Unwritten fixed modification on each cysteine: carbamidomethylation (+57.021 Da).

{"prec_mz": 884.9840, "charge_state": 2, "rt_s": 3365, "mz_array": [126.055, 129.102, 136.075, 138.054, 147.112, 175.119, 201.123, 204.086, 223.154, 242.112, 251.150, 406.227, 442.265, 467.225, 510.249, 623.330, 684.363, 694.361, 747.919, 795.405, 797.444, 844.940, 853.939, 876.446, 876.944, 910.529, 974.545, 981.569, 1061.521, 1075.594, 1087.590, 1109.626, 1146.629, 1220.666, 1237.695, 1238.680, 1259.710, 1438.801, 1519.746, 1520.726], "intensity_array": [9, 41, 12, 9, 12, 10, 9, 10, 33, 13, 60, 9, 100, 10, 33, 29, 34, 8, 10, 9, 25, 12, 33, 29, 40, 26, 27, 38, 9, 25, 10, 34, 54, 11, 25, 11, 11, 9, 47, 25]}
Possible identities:
* CIVHIATPSVTAISATK, probability 90%
Modified residues: only the fixed ones; Molecular formula: C77H133N21O24S; Theoretical neutral mass: 1767.9553 Da; Mass error: -1.0 ppm; Explained intensity: 27%; Cleavages seen: 6 of 16; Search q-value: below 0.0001; Stretches of unproven order: C1-H4, P8-I13, S14-T16
Fragment ions: 129.102 y1-H2O, 147.112 y1, 406.227 y4, 510.249 b4, 623.330 b5, 694.361 b6, 795.405 b7, 974.545 y10, 1075.594 y11, 1146.629 y12, 1259.710 y13
Likely co-fragmented peptide: STAASLQQALINQPPTK, 2+, precursor 884.49. Ions: 442.265 y4, 684.363 y6, 797.444 y7, 910.529 y8, 981.569 y9, 1109.626 y10

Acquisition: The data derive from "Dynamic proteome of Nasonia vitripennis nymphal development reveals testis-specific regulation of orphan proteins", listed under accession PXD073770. The analysed material came from Nasonia vitripennis. Cleaved with trypsin. Data were collected on Q Exactive HF.